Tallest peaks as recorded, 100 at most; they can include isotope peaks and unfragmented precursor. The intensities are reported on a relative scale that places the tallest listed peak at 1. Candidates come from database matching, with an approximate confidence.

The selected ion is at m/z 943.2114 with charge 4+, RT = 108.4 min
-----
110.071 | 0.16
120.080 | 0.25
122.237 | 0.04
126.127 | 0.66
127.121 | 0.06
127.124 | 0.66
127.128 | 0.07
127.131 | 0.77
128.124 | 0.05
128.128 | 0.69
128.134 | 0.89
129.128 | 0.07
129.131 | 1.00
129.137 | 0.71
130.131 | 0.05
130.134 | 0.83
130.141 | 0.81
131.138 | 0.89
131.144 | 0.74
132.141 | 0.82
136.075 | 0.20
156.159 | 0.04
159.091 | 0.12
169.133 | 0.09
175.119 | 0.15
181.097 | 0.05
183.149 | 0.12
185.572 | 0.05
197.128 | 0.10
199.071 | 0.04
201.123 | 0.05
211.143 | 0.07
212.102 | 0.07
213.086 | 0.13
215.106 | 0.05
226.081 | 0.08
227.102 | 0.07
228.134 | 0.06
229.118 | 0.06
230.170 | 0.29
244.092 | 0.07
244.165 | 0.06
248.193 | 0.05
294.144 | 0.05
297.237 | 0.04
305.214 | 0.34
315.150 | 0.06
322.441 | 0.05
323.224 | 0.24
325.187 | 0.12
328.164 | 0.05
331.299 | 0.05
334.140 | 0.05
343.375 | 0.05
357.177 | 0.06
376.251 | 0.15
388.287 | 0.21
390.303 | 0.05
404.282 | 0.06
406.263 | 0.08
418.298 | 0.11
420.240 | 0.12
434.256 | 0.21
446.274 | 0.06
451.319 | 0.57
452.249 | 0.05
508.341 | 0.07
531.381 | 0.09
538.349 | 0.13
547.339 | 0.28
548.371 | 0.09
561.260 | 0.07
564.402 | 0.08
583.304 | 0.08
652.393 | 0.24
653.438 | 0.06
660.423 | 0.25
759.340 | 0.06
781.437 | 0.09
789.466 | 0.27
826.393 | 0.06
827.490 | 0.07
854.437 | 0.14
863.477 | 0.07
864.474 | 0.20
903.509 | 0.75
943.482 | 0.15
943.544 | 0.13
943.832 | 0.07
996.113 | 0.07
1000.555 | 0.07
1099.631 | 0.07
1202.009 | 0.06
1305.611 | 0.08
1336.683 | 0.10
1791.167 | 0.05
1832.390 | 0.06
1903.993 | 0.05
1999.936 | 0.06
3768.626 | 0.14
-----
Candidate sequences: {"(+304.21)-ELLENPVQPINDM(+15.99)SYFGC(+57.02)LDSVM(+15.99)ENSK(+304.21)": 0.90}
Mods: a TMTpro tag on the N-terminus, oxidation on M13, carbamidomethylation on C18, oxidation on M23 and a TMTpro tag on K27
Calculated mass: 3768.8182 Da
Matched intensity: 72%
Protein match: Talin-1 (Tln1, P26039)
Protein positions: 1375-1401
Protein's organism: Mus musculus
Observed mass: 3768.816 Da
Order taken from the database: Q8-M23
Identified fragments: reporter (129.131), reporter (131.138), reporter (128.134), reporter (130.134), reporter (132.141), reporter (130.141), reporter (127.131), b5 (903.509), reporter (131.144), reporter (129.137), reporter (128.128), reporter (126.127), reporter (127.124), y1 (451.319), cleaved tag (305.214), b2 (547.339), b4 (789.466), immonium F (120.080), b3 (660.423), y3 (652.393), b1 (434.256), immonium Y (136.075), y5-CH4SO (864.474), y2 (538.349), int. PVQ (325.187), y4 (781.437), a1 (406.263), reporter (129.128), b7 (1099.631), reporter (127.128), b6 (1000.555), reporter (127.121), int. LEN (357.177), reporter (128.124), int. SVM(+15.99) (334.140), reporter (130.131)

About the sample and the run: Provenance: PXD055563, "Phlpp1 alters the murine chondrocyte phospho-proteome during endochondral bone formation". The sample comes from Mus musculus. Experimental condition: material: chondrocytes; extract: total protein (unenriched); fraction: 10. Enzyme used for proteolysis: trypsin. Instrument used: Orbitrap Fusion Lumos.